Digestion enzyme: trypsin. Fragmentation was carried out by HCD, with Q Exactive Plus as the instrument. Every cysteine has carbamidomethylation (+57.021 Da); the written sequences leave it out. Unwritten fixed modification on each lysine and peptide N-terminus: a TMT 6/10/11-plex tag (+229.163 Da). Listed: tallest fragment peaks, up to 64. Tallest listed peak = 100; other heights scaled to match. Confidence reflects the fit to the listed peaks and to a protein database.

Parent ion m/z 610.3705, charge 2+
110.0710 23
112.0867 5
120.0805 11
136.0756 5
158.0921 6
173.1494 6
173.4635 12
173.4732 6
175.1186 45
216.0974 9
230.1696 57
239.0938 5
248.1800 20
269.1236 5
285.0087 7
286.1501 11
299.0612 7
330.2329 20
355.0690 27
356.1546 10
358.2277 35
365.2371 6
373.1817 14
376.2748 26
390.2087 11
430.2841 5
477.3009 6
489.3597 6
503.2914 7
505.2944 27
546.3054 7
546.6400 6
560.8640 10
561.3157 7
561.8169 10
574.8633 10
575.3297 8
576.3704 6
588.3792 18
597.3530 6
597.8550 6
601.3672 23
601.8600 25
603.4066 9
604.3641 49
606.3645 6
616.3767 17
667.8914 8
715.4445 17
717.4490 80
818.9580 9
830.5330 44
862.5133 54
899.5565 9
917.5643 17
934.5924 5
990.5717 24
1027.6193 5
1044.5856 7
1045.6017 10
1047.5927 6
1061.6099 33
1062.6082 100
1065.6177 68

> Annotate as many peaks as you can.
mz,ion
175.1186,y1
390.2087,y3
503.2914,y4
616.3767,y5
715.4445,y6
862.5133,y7
358.2277,b1
505.2944,b2
604.3641,b3
717.4490,b4
830.5330,b5
917.5643,b6
158.0921,y1-NH3
286.1501,y2-NH3
373.1817,y3-NH3
899.5565,b6-H2O
1027.6193,b7-H2O
330.2329,a1
477.3009,a2
576.3704,a3
601.3672,precursor-H2O++
601.8600,precursor-NH3++
216.0974,int(SQ)
112.0867,imm R-NH3
120.0805,imm F
230.1696,whole tag

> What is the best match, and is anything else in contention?
QFVLLSQR (prob. 99%)

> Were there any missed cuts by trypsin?
None present.

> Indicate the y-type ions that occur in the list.
y1, y3, y4, y5, y6 and y7.

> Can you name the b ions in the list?
b1, b2, b3, b4, b5 and b6.